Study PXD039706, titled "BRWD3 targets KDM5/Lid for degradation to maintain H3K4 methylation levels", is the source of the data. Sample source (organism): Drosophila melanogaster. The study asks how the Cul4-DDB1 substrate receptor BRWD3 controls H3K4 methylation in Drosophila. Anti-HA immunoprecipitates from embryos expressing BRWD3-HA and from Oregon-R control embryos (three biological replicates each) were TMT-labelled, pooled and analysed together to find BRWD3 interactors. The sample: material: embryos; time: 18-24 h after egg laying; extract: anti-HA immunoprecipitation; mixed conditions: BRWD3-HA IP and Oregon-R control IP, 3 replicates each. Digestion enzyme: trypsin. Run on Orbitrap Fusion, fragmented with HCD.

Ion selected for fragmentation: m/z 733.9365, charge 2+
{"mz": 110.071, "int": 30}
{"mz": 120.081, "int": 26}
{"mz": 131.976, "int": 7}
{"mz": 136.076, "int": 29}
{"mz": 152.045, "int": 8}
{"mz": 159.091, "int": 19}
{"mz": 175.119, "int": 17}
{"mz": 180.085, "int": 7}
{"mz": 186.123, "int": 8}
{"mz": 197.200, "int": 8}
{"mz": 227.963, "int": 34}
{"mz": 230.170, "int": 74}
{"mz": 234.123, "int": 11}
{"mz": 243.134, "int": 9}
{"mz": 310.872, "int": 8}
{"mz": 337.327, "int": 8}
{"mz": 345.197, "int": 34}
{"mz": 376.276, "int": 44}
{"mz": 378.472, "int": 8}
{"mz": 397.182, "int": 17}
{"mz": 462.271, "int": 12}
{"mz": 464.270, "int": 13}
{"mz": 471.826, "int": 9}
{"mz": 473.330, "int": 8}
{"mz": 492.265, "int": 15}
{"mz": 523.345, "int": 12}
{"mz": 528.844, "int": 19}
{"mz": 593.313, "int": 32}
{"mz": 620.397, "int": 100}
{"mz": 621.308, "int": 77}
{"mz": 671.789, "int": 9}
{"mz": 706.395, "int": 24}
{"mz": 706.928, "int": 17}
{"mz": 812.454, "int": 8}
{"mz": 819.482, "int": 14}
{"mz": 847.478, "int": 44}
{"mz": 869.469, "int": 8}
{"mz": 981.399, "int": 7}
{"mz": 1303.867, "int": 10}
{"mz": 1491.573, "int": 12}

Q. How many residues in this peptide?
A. 8 residues in total.

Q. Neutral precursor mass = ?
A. That works out to 1465.858 Da: (m/z − 1.00728) × 2.

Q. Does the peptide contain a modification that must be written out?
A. Yes. Mods: a TMT 6/10/11-plex tag on the N-terminus and a TMT 6/10/11-plex tag on K8.

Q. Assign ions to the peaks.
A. 120.081 -> imm(F); 230.170 -> cleaved tag; 243.134 -> int(EL); 345.197 -> b1; 376.276 -> y1; 464.270 -> a2; 492.265 -> b2; 523.345 -> y2; 593.313 -> a3; 620.397 -> y3; 621.308 -> b3; 819.482 -> a5; 847.478 -> b5

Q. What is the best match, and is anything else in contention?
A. (+229.16)-DFELLPFK(+229.16) (very strong, 98%)

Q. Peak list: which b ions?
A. b1, b2, b3 and b5.

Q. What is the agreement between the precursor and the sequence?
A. Compared with the calculated m/z (733.9366), the error amounts to -0.1 ppm.

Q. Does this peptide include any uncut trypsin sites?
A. No, none.